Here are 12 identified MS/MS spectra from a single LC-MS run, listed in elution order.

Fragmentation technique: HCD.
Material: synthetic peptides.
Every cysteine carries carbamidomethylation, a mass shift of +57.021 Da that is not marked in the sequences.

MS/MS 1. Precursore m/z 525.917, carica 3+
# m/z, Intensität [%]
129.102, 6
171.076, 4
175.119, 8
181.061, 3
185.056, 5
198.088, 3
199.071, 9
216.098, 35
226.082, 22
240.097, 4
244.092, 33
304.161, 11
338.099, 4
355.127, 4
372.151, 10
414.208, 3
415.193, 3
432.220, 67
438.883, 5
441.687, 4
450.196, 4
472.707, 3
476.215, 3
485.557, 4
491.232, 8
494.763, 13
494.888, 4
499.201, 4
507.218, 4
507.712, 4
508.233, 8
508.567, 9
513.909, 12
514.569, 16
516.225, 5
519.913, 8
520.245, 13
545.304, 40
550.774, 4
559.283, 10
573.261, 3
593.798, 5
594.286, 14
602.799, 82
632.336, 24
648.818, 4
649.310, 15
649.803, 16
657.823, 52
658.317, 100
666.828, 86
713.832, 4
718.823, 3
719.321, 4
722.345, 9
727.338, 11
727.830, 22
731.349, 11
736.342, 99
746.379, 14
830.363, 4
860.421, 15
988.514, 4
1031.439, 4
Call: NEQSEKNNSIQER
Confidence: 0.99
Peak assignments: {"y1+": 175.119, "y2+": 304.161, "y3+": 432.220, "y4+": 545.304, "y5+": 632.336, "y6+": 746.379, "y7+": 860.421, "y8+": 988.514, "y8++": 494.763, "y9++": 559.283, "y10++": 602.799, "y11++": 666.828, "y12++": 731.349, "b2+": 244.092, "b3+": 372.151, "b7+": 830.363, "b8++": 472.707, "b9+": 1031.439, "b9++": 516.225, "y3-H2O+": 414.208, "y3-NH3+": 415.193, "y9-NH3++": 550.774, "y10-H2O++": 593.798, "y10-NH3++": 594.286, "y11-H2O++": 657.823, "y11-NH3++": 658.317, "y12-H2O++": 722.345, "b2-H2O+": 226.082, "b3-NH3+": 355.127, "b9-H2O++": 507.218, "b9-NH3++": 507.712, "a2+": 216.098, "p-H2O+++": 519.913, "p-NH3+++": 520.245}

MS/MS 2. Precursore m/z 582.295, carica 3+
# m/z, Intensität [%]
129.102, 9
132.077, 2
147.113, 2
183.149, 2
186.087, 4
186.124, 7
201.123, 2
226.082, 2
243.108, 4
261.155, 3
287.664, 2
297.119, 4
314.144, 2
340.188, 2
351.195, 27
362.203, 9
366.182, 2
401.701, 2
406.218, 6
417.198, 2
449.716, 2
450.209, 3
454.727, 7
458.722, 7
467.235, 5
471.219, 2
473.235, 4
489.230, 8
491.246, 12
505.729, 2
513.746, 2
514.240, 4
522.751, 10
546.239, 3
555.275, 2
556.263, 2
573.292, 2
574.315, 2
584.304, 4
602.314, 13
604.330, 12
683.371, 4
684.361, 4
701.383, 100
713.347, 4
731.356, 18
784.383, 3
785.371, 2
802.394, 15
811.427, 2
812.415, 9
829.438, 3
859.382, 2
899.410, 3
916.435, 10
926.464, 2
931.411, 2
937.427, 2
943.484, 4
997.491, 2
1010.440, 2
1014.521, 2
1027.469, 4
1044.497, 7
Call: GKTSDIEANQPLETNK
Confidence: 0.99
Peak assignments: {"y1+": 147.113, "y2+": 261.155, "y3+": 362.203, "y4+": 491.246, "y5+": 604.330, "y6+": 701.383, "y6++": 351.195, "y7+": 829.438, "y8+": 943.484, "y9+": 1014.521, "b2+": 186.124, "b5+": 489.230, "b6+": 602.314, "b7+": 731.356, "b7++": 366.182, "b8+": 802.394, "b8++": 401.701, "b9+": 916.435, "b9++": 458.722, "b10+": 1044.497, "b10++": 522.751, "y1-H2O+": 129.102, "y4-H2O+": 473.235, "y6-H2O+": 683.371, "y6-NH3+": 684.361, "y7-H2O+": 811.427, "y7-NH3+": 812.415, "y7-H2O++": 406.218, "y8-NH3+": 926.464, "y9-NH3+": 997.491, "b5-H2O+": 471.219, "b6-H2O+": 584.304, "b7-H2O+": 713.347, "b8-H2O+": 784.383, "b8-NH3+": 785.371, "b9-NH3+": 899.410, "b9-H2O++": 449.716, "b9-NH3++": 450.209, "b10-NH3+": 1027.469, "b10-H2O++": 513.746, "b10-NH3++": 514.240, "a6+": 574.315, "int. AN": 186.087, "int. NQ": 243.108, "int. ANQ": 314.144, "int. PLE": 340.188, "int. TSDI": 417.198, "int. PLETN": 555.275}

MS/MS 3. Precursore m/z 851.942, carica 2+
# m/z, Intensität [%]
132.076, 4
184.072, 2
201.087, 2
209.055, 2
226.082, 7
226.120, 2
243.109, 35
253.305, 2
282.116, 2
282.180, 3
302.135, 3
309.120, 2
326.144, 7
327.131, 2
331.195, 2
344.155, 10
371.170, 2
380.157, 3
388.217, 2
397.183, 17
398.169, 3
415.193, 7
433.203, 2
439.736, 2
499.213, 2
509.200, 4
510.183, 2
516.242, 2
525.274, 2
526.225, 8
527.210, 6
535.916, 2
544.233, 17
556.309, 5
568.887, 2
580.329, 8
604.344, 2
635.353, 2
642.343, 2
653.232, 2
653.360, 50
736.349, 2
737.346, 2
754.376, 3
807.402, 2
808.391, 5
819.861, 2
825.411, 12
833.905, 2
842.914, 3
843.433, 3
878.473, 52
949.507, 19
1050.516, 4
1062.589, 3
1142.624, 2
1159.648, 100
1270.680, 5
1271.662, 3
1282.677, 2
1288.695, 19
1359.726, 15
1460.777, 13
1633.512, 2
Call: NQTAEPLAPQPPAGPSK
Confidence: 0.99
Peak assignments: {"y3+": 331.195, "y4+": 388.217, "y6+": 556.309, "y7+": 653.360, "y9+": 878.473, "y9++": 439.736, "y10+": 949.507, "y11+": 1062.589, "y12+": 1159.648, "y12++": 580.329, "y13+": 1288.695, "y14+": 1359.726, "y15+": 1460.777, "b2+": 243.109, "b3+": 344.155, "b4+": 415.193, "b5+": 544.233, "b7+": 754.376, "b8+": 825.411, "b10+": 1050.516, "y7-H2O+": 635.353, "y12-NH3+": 1142.624, "y13-H2O+": 1270.680, "y13-NH3+": 1271.662, "b2-NH3+": 226.082, "b3-H2O+": 326.144, "b3-NH3+": 327.131, "b4-H2O+": 397.183, "b4-NH3+": 398.169, "b5-H2O+": 526.225, "b5-NH3+": 527.210, "b7-H2O+": 736.349, "b7-NH3+": 737.346, "b8-H2O+": 807.402, "b8-NH3+": 808.391, "a5+": 516.242, "p-NH3++": 843.433, "int. AE": 201.087, "int. PQ": 226.120, "int. PLA": 282.180, "int. TAE": 302.135, "int. PLAPQP": 604.344}

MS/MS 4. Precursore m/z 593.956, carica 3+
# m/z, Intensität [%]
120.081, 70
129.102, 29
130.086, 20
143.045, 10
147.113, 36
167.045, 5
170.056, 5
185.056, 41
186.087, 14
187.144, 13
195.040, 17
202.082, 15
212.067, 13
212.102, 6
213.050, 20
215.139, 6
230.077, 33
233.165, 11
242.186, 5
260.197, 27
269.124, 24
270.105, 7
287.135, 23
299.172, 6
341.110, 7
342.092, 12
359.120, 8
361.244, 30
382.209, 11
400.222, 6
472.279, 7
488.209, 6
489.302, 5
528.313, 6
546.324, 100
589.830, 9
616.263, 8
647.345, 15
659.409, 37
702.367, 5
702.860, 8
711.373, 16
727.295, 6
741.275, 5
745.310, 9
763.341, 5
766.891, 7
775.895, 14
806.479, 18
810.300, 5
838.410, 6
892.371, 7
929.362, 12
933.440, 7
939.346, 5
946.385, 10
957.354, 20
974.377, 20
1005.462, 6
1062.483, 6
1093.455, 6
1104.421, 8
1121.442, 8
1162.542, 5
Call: DNEQDRSEFIGQTLK
Confidence: 0.99
Peak assignments: {"y1+": 147.113, "y2+": 260.197, "y3+": 361.244, "y4+": 489.302, "y5+": 546.324, "y6+": 659.409, "y7+": 806.479, "y10++": 589.830, "y11++": 647.345, "y12++": 711.373, "y13++": 775.895, "b2+": 230.077, "b3+": 359.120, "b8+": 974.377, "b9+": 1121.442, "y1-H2O+": 129.102, "y1-NH3+": 130.086, "y2-H2O+": 242.186, "y4-NH3+": 472.279, "y5-H2O+": 528.313, "y12-H2O++": 702.367, "y12-NH3++": 702.860, "y13-H2O++": 766.891, "b2-H2O+": 212.067, "b2-NH3+": 213.050, "b3-H2O+": 341.110, "b3-NH3+": 342.092, "b6-NH3+": 741.275, "b8-NH3+": 957.354, "b9-NH3+": 1104.421, "a2+": 202.082, "a8+": 946.385, "a9+": 1093.455, "int. GQ": 186.087, "int. TL-CO": 187.144, "int. TL": 215.139, "int. GQT-H2O": 269.124, "int. GQT": 287.135, "int. IGQ": 299.172, "int. IGQT": 400.222, "int. DRSE": 488.209, "imm(F)": 120.081}

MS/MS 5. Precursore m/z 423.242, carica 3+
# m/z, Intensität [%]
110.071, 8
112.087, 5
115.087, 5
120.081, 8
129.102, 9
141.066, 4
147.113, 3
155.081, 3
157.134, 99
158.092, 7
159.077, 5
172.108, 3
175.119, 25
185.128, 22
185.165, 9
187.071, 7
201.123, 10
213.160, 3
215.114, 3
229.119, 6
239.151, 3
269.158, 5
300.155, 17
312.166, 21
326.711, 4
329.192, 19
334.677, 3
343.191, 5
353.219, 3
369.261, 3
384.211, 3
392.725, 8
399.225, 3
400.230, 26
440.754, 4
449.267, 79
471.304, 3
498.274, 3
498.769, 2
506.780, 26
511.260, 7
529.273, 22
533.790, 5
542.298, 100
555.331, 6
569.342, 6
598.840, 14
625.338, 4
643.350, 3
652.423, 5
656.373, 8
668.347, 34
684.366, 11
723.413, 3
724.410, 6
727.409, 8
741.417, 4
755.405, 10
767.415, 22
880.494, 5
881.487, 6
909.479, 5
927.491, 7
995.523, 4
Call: ALADLVREAPGR
Confidence: 0.99
Peak assignments: {"y1+": 175.119, "y3+": 329.192, "y4+": 400.230, "y5+": 529.273, "y6++": 343.191, "y7++": 392.725, "y8++": 449.267, "y9++": 506.780, "y10++": 542.298, "y11++": 598.840, "b2+": 185.128, "y1-NH3+": 158.092, "y2-NH3+": 215.114, "y3-NH3+": 312.166, "y5-H2O+": 511.260, "y6-NH3+": 668.347, "y6-NH3++": 334.677, "y7-NH3+": 767.415, "y7-NH3++": 384.211, "y8-NH3+": 880.494, "y8-NH3++": 440.754, "y9-NH3+": 995.523, "y10-NH3++": 533.790, "a2+": 157.134, "int. PG": 155.081, "int. AD-CO": 159.077, "int. LV-CO": 185.165, "int. AD": 187.071, "int. DL-CO": 201.123, "int. LV": 213.160, "int. DL": 229.119, "int. LAD": 300.155, "int. LVR": 369.261, "int. ADLV": 399.225, "imm(R-NH3)": 112.087}

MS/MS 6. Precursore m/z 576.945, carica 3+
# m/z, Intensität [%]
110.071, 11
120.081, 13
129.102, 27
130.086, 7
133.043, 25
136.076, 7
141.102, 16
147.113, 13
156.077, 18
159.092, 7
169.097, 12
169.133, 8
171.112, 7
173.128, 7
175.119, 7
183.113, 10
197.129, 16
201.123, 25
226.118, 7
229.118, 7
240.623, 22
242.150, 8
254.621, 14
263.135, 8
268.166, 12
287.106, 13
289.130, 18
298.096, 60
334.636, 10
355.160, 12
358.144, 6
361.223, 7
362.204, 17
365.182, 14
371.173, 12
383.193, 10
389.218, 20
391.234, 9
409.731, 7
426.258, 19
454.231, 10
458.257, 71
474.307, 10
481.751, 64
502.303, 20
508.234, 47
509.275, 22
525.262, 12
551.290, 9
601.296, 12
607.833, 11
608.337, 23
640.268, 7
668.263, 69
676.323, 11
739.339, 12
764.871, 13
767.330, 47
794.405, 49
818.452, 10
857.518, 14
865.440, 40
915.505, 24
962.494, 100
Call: HCPLCVPAGEVFSQK
Confidence: 0.99
Peak assignments: {"y1+": 147.113, "y3+": 362.204, "y4+": 509.275, "y5+": 608.337, "y7+": 794.405, "y8+": 865.440, "y9+": 962.494, "y9++": 481.751, "b2+": 298.096, "b4+": 508.234, "b4++": 254.621, "b5+": 668.263, "b5++": 334.636, "b6+": 767.330, "y1-H2O+": 129.102, "y1-NH3+": 130.086, "a5+": 640.268, "a6+": 739.339, "int. PA-CO": 141.102, "int. PA": 169.097, "int. VP-CO": 169.133, "int. VP": 197.129, "int. EV-CO": 201.123, "int. PAG": 226.118, "int. EV": 229.118, "int. VPA": 268.166, "int. PAGE": 355.160, "int. CPL": 371.173, "int. PAGEV": 454.231, "int. PAGEVF": 601.296, "imm(H)": 110.071, "imm(F)": 120.081, "imm(C(cam))": 133.043}

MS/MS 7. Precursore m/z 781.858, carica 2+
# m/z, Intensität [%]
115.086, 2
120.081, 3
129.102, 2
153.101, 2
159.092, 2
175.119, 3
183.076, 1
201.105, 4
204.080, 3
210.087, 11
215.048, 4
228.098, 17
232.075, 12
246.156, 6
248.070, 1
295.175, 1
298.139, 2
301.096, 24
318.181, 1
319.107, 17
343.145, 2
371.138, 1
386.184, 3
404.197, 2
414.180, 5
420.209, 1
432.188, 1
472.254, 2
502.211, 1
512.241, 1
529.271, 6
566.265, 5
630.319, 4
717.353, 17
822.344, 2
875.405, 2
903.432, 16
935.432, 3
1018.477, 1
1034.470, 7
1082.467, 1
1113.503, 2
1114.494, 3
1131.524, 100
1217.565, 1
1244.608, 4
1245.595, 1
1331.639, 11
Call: ACSLPMWSTGPEAR
Confidence: 0.99
Peak assignments: {"y1+": 175.119, "y2+": 246.156, "y4+": 472.254, "y5+": 529.271, "y6+": 630.319, "y7+": 717.353, "y8+": 903.432, "y9+": 1034.470, "y10+": 1131.524, "y10++": 566.265, "y11+": 1244.608, "y12+": 1331.639, "b2+": 232.075, "b3+": 319.107, "b4+": 432.188, "y5-NH3+": 512.241, "y10-H2O+": 1113.503, "y10-NH3+": 1114.494, "b3-H2O+": 301.096, "b4-H2O+": 414.180, "a2+": 204.080, "a4+": 404.197, "int. CS": 248.070, "int. PEA": 298.139, "int. PMWS": 502.211, "imm(W)": 159.092}

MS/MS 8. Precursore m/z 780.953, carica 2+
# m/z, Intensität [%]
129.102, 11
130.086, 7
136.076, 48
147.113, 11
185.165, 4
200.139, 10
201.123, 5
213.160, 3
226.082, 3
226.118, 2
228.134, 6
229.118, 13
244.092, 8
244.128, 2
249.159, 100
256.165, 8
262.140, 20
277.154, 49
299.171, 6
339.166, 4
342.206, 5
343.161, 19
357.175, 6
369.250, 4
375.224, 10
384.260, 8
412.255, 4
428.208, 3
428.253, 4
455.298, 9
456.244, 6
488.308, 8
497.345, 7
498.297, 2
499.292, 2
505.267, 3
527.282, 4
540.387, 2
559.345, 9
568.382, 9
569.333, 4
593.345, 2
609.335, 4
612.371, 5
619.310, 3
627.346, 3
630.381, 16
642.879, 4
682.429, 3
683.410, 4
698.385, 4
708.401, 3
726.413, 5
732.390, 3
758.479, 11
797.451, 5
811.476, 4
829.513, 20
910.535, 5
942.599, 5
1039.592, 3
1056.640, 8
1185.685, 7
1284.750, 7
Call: YIVENIAKAALLDK
Confidence: 0.99
Peak assignments: {"y1+": 147.113, "y2+": 262.140, "y3+": 375.224, "y4+": 488.308, "y5+": 559.345, "y6+": 630.381, "y7+": 758.479, "y8+": 829.513, "y9+": 942.599, "y10+": 1056.640, "y11+": 1185.685, "y11++": 593.345, "y12+": 1284.750, "y12++": 642.879, "b2+": 277.154, "b4+": 505.267, "b5+": 619.310, "b6+": 732.390, "y1-H2O+": 129.102, "y1-NH3+": 130.086, "y2-H2O+": 244.128, "y6-H2O+": 612.371, "a2+": 249.159, "int. IV-CO": 185.165, "int. AK": 200.139, "int. VE-CO": 201.123, "int. IV": 213.160, "int. EN-H2O": 226.082, "int. NI": 228.134, "int. VE": 229.118, "int. EN": 244.092, "int. AAL": 256.165, "int. NIA": 299.171, "int. ENI-H2O": 339.166, "int. VEN": 343.161, "int. ENI": 357.175, "int. AALL": 369.250, "int. IAKA": 384.260, "int. IVEN": 456.244, "imm(Y)": 136.076}

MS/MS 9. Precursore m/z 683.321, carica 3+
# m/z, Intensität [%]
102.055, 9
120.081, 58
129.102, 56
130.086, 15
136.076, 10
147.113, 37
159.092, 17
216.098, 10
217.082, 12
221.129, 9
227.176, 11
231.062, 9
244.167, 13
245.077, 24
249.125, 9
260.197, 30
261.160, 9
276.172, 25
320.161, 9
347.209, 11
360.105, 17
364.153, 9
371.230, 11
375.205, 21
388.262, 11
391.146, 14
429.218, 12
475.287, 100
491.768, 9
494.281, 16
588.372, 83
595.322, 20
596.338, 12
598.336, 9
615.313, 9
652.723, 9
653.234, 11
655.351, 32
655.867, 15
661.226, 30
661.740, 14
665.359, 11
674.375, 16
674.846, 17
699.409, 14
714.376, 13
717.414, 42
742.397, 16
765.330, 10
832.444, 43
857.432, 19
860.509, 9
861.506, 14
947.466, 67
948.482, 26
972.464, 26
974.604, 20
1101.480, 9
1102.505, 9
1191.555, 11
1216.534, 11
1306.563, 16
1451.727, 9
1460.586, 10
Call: FKAFTFDDEDDELSQLK
Confidence: 0.99
Peak assignments: {"y1+": 147.113, "y2+": 260.197, "y3+": 388.262, "y4+": 475.287, "y5+": 588.372, "y6+": 717.414, "y7+": 832.444, "y8+": 947.466, "y10+": 1191.555, "y11+": 1306.563, "b2+": 276.172, "b3+": 347.209, "b4+": 494.281, "b5+": 595.322, "b6+": 742.397, "b7+": 857.432, "b7++": 429.218, "b8+": 972.464, "b9+": 1101.480, "b10+": 1216.534, "b12+": 1460.586, "y1-H2O+": 129.102, "y1-NH3+": 130.086, "y3-NH3+": 371.230, "y6-H2O+": 699.409, "int. SQ": 216.098, "int. DE-CO": 217.082, "int. FT-CO": 221.129, "int. DD": 231.062, "int. DE": 245.077, "int. FT": 249.125, "int. AFT": 320.161, "int. DDE": 360.105, "int. TFD": 364.153, "imm(E)": 102.055, "imm(F)": 120.081}

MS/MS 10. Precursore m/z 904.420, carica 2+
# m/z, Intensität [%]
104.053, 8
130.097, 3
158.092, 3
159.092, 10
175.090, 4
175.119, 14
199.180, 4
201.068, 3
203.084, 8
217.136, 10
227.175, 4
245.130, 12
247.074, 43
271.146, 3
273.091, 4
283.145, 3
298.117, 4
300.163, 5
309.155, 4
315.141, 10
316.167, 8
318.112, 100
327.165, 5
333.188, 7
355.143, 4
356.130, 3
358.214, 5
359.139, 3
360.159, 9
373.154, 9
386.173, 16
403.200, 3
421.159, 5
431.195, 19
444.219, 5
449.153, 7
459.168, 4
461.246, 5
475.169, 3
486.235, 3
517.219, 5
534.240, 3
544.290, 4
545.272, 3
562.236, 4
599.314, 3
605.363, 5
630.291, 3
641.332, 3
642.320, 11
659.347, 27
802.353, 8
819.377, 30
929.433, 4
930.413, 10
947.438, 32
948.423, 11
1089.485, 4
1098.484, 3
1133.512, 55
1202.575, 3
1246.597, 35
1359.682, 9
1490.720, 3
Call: MDAMLLWQCPTQGTR
Confidence: 0.99
Peak assignments: {"y1+": 175.119, "y3+": 333.188, "y4+": 461.246, "y6+": 659.347, "y7+": 819.377, "y8+": 947.438, "y9+": 1133.512, "y10+": 1246.597, "y11+": 1359.682, "y12+": 1490.720, "b2+": 247.074, "b3+": 318.112, "b4+": 449.153, "b5+": 562.236, "y1-NH3+": 158.092, "y4-NH3+": 444.219, "y5-NH3+": 545.272, "y6-H2O+": 641.332, "y6-NH3+": 642.320, "y7-NH3+": 802.353, "y8-H2O+": 929.433, "y8-NH3+": 930.413, "a4+": 421.159, "a5+": 534.240, "int. AM-CO": 175.090, "int. LL-CO": 199.180, "int. AM": 203.084, "int. ML-CO": 217.136, "int. LL": 227.175, "int. ML": 245.130, "int. PTQ-H2O": 309.155, "int. AML": 316.167, "int. PTQ": 327.165, "int. MLL": 358.214, "int. CPT": 359.139, "int. DAML": 431.195, "imm(M)": 104.053, "imm(W)": 159.092}

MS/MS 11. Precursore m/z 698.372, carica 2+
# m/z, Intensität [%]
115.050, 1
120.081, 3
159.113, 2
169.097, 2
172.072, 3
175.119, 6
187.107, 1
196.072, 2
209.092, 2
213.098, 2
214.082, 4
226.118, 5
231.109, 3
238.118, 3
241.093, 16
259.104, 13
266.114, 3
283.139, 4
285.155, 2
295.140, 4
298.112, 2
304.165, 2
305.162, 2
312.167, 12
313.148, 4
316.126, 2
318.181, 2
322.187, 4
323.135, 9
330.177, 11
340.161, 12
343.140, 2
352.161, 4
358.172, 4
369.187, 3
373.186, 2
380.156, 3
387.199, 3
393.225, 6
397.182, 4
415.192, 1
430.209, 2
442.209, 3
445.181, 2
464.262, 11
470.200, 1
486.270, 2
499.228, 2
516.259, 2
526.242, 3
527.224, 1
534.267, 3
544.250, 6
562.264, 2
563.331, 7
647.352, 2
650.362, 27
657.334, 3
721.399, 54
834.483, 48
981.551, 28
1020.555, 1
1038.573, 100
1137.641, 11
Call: GGGSVGFLASVAAFR
Confidence: 0.99
Peak assignments: {"y1+": 175.119, "y2+": 322.187, "y3+": 393.225, "y4+": 464.262, "y5+": 563.331, "y6+": 650.362, "y7+": 721.399, "y8+": 834.483, "y9+": 981.551, "y10+": 1038.573, "y11+": 1137.641, "b2+": 115.050, "b3+": 172.072, "b4+": 259.104, "b5+": 358.172, "b6+": 415.192, "b7+": 562.264, "y2-NH3+": 305.162, "y10-H2O+": 1020.555, "b4-H2O+": 241.093, "b5-H2O+": 340.161, "b6-H2O+": 397.182, "b7-H2O+": 544.250, "b8-H2O+": 657.334, "a4+": 231.109, "a5+": 330.177, "a6+": 387.199, "a7+": 534.267, "int. SV-CO": 159.113, "int. SV-H2O": 169.097, "int. SV": 187.107, "int. VGF": 304.165, "int. GFL": 318.181, "imm(F)": 120.081}

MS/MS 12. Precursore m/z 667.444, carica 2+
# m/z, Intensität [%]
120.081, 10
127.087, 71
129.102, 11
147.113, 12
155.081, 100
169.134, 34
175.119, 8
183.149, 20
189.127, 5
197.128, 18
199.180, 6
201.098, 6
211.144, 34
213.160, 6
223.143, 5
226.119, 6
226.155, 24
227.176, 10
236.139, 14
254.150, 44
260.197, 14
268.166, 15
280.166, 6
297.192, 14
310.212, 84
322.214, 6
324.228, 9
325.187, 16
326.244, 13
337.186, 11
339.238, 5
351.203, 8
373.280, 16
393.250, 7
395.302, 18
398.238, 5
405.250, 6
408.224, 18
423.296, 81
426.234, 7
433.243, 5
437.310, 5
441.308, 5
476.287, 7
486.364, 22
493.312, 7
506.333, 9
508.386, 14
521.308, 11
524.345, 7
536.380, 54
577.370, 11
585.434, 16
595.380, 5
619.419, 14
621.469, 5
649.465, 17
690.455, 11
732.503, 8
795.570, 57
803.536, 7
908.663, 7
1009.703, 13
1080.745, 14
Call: GPVATIPIVLLLK
Confidence: 0.99
Peak assignments: {"y1+": 147.113, "y2+": 260.197, "y3+": 373.280, "y4+": 486.364, "y5+": 585.434, "y7+": 795.570, "y8+": 908.663, "y9+": 1009.703, "y10+": 1080.745, "b2+": 155.081, "b3+": 254.150, "b4+": 325.187, "b5+": 426.234, "y1-H2O+": 129.102, "b3-H2O+": 236.139, "b5-H2O+": 408.224, "b6-H2O+": 521.308, "a2+": 127.087, "a3+": 226.155, "a4+": 297.192, "a5+": 398.238, "int. PV-CO": 169.134, "int. IP-CO": 183.149, "int. PV": 197.128, "int. LL-CO": 199.180, "int. IP": 211.144, "int. IV": 213.160, "int. LL": 227.176, "int. PVA": 268.166, "int. PIV": 310.212, "int. IPI": 324.228, "int. IVL": 326.244, "int. IPIV": 423.296, "int. PIVLL": 536.380, "int. PIVLLL": 649.465}